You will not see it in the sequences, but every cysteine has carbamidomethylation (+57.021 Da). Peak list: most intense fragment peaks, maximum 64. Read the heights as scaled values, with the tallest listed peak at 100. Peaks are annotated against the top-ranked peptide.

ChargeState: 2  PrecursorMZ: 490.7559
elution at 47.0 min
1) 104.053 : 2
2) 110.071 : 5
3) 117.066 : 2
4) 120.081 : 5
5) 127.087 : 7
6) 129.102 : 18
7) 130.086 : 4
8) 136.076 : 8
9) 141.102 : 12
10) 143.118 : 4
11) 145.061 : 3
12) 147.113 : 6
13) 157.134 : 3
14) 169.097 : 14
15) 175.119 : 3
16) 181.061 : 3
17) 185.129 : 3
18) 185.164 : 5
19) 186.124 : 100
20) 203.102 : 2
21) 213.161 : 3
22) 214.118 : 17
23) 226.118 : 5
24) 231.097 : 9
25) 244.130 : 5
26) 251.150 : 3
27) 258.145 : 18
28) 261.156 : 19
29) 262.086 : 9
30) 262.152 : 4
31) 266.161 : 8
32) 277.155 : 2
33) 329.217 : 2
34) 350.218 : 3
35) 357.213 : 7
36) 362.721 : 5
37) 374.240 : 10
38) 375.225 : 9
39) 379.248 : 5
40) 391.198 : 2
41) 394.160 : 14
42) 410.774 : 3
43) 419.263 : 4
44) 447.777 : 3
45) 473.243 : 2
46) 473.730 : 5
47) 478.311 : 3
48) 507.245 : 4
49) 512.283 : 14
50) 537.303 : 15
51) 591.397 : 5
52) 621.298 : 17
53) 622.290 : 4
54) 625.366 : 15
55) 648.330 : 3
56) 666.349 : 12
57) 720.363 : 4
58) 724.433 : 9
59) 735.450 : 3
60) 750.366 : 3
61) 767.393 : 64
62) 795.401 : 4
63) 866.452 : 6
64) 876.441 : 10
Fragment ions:
| m/z | ion |
|---|---|
| 147.113 | y1 |
| 261.156 | y2 |
| 374.240 | y3 |
| 537.303 | y4 |
| 666.349 | y5 |
| 767.393 | y6 |
| 214.118 | b2 |
| 720.363 | b6 |
| 129.102 | y1-H2O |
| 130.086 | y1-NH3 |
| 244.130 | y2-NH3 |
| 357.213 | y3-NH3 |
| 648.330 | y5-H2O |
| 750.366 | y6-NH3 |
| 186.124 | a2 |
| 203.102 | int(TE-CO) |
| 231.097 | int(TE) |
| 277.155 | int(YL) |
| 391.198 | int(YLN) |
| 394.160 | int(TEY) |
| 507.245 | int(TEYL) |
| 136.076 | imm(Y) |
Shortlist:
1. NVTEYLNK (0.99)
Modified residues: none
Precursor mass error: -0.2 ppm
Share of listed intensity explained: 57%
Backbone bonds with an ion: 6 of 7
Source protein: Phosphoribosylaminoimidazole-succinocarboxamide synthase (purC, A0A139LFQ4)
Measured neutral mass: 979.497 Da
Probably co-isolated: SGLVIHKLD [z=2] - b2 145.061, b3 258.145, y3 375.225, y4 512.283, y5 625.366, y6 724.433, b7 735.450

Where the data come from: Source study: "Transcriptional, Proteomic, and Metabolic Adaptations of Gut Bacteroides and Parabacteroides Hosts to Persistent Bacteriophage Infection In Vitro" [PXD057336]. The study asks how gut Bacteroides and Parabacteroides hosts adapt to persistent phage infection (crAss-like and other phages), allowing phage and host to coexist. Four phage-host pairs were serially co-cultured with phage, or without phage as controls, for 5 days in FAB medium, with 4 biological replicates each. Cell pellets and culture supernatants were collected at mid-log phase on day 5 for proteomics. Pellets and lyophilized supernatants were lysed in SDS/TEAB, reduced with DTT, alkylated with IAA and trypsin-digested on S-Trap columns. 1D nanoLC-MS/MS ran on a 75 cm C18 column with a 140 min gradient on an Orbitrap Exploris 480, top-15 DDA. Cleavage enzyme: trypsin. These are HCD spectra acquired on Orbitrap Exploris 480.